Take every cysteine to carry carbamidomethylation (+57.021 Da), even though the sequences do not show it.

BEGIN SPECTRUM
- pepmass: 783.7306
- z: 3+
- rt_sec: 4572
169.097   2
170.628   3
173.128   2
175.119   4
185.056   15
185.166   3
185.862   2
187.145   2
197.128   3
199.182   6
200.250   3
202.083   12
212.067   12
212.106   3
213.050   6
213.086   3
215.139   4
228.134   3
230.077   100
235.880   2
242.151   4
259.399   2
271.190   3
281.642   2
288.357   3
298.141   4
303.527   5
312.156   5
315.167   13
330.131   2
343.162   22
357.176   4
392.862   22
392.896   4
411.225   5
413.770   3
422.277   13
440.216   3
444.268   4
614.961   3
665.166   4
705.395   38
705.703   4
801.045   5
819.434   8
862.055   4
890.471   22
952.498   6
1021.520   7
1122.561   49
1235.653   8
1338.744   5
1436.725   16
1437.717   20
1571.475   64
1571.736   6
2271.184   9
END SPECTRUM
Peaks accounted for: y3 +FKK (422.277), y6 +PAD (705.395), y7 +N (819.434), y8 +A (890.471), y9 +M (1021.520), y10 +T (1122.561), y11 +L (1235.653), y13 +SN (1436.725), b2 +DN (230.077), b3 +I (343.162), b2-H2O (212.067), b2-NH3 (213.050), a2 (202.083), a3 (315.167), internal PA (169.097), internal TL-CO (187.145), internal TL-H2O (197.128), internal TL (215.139), internal NI (228.134), internal LQ (242.151), internal LQD (357.176), y13 13C (1437.717)
ID: DNILQDTLSNLTMANPADFKK, 0.99
PTMs: none
Monoisotopic mass: 2348.1682 Da
Bonds covered: 10 of 20
Neutral mass: 2348.170 Da

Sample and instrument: This sample is of Schistosoma mansoni origin. Sample conditions: material: esophageal fragment; time: adult, 45 days after mouse infection. Digestion enzyme: trypsin.